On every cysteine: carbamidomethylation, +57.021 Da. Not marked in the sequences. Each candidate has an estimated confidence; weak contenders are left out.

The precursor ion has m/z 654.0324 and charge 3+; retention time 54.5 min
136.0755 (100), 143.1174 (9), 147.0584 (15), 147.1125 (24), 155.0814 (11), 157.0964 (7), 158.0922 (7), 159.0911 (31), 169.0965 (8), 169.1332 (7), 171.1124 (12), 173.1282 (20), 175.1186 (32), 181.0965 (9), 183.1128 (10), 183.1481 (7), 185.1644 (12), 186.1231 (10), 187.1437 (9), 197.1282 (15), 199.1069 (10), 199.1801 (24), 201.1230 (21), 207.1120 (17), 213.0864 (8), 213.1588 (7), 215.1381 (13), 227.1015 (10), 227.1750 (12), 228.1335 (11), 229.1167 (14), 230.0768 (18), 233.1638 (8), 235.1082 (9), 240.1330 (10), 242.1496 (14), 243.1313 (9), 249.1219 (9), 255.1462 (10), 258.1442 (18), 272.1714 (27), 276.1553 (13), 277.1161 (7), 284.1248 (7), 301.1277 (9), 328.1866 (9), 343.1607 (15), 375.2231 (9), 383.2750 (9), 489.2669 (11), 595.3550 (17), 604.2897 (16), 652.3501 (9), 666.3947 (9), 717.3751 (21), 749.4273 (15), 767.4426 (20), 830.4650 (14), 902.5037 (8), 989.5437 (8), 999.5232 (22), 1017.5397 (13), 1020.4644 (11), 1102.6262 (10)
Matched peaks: y1 +K 147.1125; y2 +E 276.1553; y3 +V 375.2231; y4 +N 489.2669; y5 +D 604.2897; y6 +I 717.3751; y7 +L 830.4650; b2 +II 227.1750; b3 +R 383.2750; b5 +PD 595.3550; b6 +A 666.3947; b7 +T 767.4426; b9 +YS 1017.5397; y2-H2O 258.1442; b7-H2O 749.4273; b9-H2O 999.5232; a2 199.1801; a9 989.5437; internal-PDA 284.1248; internal-IDN 343.1607; immonium Y 136.0755
Peptide call: IIRPDATYSILIDNVEK - 85%; alternatively ILRPDATYSILIDNVEK - 10%
The I/L forms fit the peaks equally well.
PTMs: none | Elemental formula: C88H146N22O28 | Calculated monoisotopic mass: 1959.0677 Da | Precursor error: +3.9 ppm | Intensity explained: 43% | Observed mass: 1959.075 Da

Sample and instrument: Digestion was done with trypsin. The technique used to fragment the peptides was HCD.